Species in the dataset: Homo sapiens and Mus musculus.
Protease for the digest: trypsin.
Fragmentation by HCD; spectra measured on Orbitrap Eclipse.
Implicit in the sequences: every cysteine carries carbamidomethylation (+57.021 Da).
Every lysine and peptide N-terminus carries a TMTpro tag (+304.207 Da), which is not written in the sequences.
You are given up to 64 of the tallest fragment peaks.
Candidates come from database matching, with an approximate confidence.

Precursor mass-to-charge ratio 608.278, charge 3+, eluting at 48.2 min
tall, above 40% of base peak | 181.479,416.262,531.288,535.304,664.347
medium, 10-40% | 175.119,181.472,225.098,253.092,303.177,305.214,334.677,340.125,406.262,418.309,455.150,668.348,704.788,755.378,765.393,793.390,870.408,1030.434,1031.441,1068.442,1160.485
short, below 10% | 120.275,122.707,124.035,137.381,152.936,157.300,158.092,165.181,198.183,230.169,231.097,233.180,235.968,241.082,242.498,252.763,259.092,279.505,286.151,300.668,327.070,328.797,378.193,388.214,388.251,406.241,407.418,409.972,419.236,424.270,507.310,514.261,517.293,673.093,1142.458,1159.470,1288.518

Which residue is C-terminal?
R = arginine.

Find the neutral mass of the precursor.
1821.812 Da, i.e. (m/z − 1.00728) × 3.

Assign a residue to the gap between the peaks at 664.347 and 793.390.
Here the gap is 129.043, a match for glutamate (E) with its residue mass of 129.043.

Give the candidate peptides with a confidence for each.
TEEECDSHDIQR
Estimated probability: 0.99
Other possibilities: none found

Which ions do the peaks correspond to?
  158.09 y1-NH3
  175.12 y1
  225.10 int(SH)
  231.10 int(EE-CO)
  241.08 int(EE-H2O)
  253.09 int(HD)
  259.09 int(EE)
  286.15 y2-NH3
  303.18 y2
  305.21 whole tag
  334.68 y5++
  340.13 int(DSH)
  378.19 y6++
  406.26 b1
  416.26 y3
  455.15 int(DSHD)
  507.31 a2
  514.26 y4-NH3
  517.29 b2-H2O
  531.29 y4
  535.30 b2
  664.35 b3
  668.35 y5
  755.38 y6
  765.39 a4
  793.39 b4
  870.41 y7
  1030.43 y8
  1031.44 y8 M+1
  1068.44 b6
  1142.46 y9-NH3
  1159.47 y9
  1288.52 y10

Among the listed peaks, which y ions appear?
y1, y2, y3, y4, y5, y6, y7, y8, y9 and y10.